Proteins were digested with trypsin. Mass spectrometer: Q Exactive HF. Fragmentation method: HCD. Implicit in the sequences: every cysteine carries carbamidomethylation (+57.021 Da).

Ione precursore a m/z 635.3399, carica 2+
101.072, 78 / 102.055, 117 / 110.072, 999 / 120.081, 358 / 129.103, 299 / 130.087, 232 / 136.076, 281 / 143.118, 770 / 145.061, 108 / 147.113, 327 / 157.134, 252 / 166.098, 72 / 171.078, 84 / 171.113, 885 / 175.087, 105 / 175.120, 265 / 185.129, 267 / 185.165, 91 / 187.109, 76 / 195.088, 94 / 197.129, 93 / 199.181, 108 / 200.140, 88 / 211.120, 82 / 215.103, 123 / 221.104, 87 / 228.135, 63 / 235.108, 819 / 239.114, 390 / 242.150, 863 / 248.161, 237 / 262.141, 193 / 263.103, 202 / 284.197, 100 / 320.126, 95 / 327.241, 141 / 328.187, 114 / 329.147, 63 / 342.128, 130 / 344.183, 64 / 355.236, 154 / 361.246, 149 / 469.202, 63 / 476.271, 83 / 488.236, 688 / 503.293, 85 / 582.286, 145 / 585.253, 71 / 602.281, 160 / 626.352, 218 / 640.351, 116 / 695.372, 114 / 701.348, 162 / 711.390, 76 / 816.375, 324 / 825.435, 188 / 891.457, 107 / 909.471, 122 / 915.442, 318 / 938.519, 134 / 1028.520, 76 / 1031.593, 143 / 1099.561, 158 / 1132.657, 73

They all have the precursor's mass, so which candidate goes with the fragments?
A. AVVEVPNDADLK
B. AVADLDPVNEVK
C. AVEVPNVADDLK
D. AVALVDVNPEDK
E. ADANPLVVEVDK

D
Ion matches (b and y): 3 for A, 5 for B, 3 for C, 12 for D and 5 for E.

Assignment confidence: 99%
Fragment assignments: 102.055 (imm. E), 129.103 (y1-H2O), 130.087 (y1-NH3), 143.118 (a2), 147.113 (y1), 171.113 (b2), 242.150 (b3), 262.141 (y2), 284.197 (internal-VAL), 327.241 (a4), 328.187 (internal-LVD), 329.147 (internal-DVN), 342.128 (internal-PED), 355.236 (b4), 488.236 (y4), 585.253 (y5-NH3), 602.281 (y5), 701.348 (y6), 816.375 (y7), 915.442 (y8), 1028.520 (y9), 1099.561 (y10)